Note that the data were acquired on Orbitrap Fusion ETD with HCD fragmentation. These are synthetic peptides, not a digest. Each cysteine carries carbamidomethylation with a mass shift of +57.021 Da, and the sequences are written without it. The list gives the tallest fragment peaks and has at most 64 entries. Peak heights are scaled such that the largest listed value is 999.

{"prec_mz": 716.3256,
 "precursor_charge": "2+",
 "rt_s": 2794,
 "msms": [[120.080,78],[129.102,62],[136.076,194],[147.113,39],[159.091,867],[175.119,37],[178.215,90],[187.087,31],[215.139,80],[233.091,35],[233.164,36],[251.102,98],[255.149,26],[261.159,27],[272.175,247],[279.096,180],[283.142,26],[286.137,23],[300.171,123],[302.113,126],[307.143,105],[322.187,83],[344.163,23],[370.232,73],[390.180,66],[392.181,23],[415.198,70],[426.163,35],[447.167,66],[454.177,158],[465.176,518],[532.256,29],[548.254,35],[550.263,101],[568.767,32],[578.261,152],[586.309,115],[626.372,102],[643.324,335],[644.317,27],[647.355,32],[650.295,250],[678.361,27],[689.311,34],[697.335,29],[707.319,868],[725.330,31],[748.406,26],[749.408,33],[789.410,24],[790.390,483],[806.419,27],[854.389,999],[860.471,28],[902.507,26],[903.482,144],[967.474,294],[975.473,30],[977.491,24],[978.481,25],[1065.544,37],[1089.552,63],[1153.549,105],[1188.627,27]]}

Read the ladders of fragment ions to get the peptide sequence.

Precursor (2+) at m/z 716.3256: neutral mass 1430.637 Da.

y ions in order from the C-terminus, measured from water plus a proton (19.018):
y1 147.113: +128.095 = K
y2 307.143: +160.030 = C(+57.02)
y3 454.177: +147.034 = M(+15.99)
y5 650.295: +196.118 = possibly P + V (order not shown)
y6 707.319: +57.024 = G
y7 854.389: +147.070 = F
y8 967.474: +113.085 = L/I
y9 1153.549: +186.075 = W
Interval from the last y ion to the full peptide (MH+): 278.09 = possibly D + Y, or F + M, or M + M(+15.99) (order not shown)

b series, N-terminal residue first, counted from a proton (1.007):
b2 279.096: +278.089 = possibly D + Y, or M + M(+15.99) (order not shown)
b3 465.176: +186.080 = W
b4 578.261: +113.085 = L/I
b5 725.330: +147.069 = F

What the steps support is (278.089 Da)WLFG(196.118 Da)M[Oxidation]CK; they leave the rest open. L = Leu or Ile.

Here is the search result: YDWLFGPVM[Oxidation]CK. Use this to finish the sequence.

278.089: YD, 278.090 by calculation
196.118: PV, 196.121 by calculation
Whole peptide: calculated 1430.636 Da, measured 1430.637.

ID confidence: very high, 99%
Peak assignments:
y7 854.389
y6 707.319
imm W 159.091
b3 465.176
y7-CH4SO 790.390
y6-CH4SO 643.324
y8 967.474
y5 650.295
internal WL-CO 272.175
imm Y 136.076
b2 279.096
y3 454.177
b4 578.261
y8-CH4SO 903.482
internal DW 302.113
internal WL 300.171
y5-CH4SO 586.309
y2 307.143
y9 1153.549
a4 550.263
a2 251.102
imm F 120.080
internal DWL 415.198
y3-CH4SO 390.180
b3-H2O 447.167
y9-CH4SO 1089.552
y1-H2O 129.102
y1 147.113
internal LF-CO 233.164
y9-NH3++ 568.767
b5 725.330
a5 697.335
y6-CH4SO iso1 644.317
internal LF 261.159
internal PVM[Oxidation] 344.163